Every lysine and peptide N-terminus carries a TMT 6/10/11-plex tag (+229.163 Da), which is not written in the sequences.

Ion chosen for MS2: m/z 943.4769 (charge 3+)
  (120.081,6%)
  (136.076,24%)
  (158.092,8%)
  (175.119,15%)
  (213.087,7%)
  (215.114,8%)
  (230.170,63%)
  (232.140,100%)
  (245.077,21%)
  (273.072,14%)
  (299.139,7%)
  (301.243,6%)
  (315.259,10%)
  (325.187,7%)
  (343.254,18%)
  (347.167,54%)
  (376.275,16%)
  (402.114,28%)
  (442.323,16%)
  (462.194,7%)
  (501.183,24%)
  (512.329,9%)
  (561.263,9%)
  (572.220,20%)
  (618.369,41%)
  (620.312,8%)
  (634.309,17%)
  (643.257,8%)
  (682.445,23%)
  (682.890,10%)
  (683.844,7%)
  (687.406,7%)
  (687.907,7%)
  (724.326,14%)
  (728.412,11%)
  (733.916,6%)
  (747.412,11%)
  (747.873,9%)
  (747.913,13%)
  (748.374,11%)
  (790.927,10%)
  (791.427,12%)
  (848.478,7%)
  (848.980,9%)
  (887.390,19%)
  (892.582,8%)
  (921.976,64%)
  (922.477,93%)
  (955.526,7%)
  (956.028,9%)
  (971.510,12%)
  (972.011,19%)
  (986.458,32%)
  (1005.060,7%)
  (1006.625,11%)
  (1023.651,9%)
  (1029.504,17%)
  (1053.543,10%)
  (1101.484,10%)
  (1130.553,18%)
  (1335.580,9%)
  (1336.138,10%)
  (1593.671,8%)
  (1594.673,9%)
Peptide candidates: {"LVTRPLNPDEESFDVYYVDDGR": "90%"}
Modifications: only the fixed ones | Molecular formula: C123[13C]4H191N30[15N]O42 | Error: +7.8 ppm | Explained intensity: 73% | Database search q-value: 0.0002
Marked peaks:
ion	m/z
y2	232.140
b14^2 13C	922.477
b14^2	921.976
cleaved tag	230.170
y3	347.167
b9^2	618.369
y8	986.458
Y immonium	136.076
b4-NH3	682.445
int(DE)	245.077
b15^2 13C	972.011
y7	887.390
b1	343.254
b2	442.323
y1	175.119
y6	724.326
b11^2 13C	747.913
b12^2 13C	791.427
b15^2	971.510
b11^2	747.412
b7-NH3	1006.625
y9	1101.484
b12^2	790.927
b10^2	682.890
a1	315.259
y5	561.263
y11	1335.580
b7^2	512.329
b7	1023.651
y13 13C	1594.673
y1-NH3	158.092
b6-NH3	892.582
y2-NH3	215.114
y13	1593.671
y4	462.194
int(PLN)	325.187
int(PD)	213.087
F immonium	120.081

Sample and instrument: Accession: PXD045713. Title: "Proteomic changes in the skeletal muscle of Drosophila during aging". Sample from Drosophila melanogaster. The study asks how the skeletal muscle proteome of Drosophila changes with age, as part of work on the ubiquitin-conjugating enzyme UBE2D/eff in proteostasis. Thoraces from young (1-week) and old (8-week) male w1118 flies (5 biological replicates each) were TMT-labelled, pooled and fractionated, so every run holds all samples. Conditions of this sample: run type: fraction series; strain: w1118; material: thorax (skeletal muscle), male; mixed conditions: age 1 week and 8 weeks; fraction: 13. The peptides result from digestion with trypsin. The mass spectrometer used was Orbitrap Fusion, with HCD as the fragmentation method.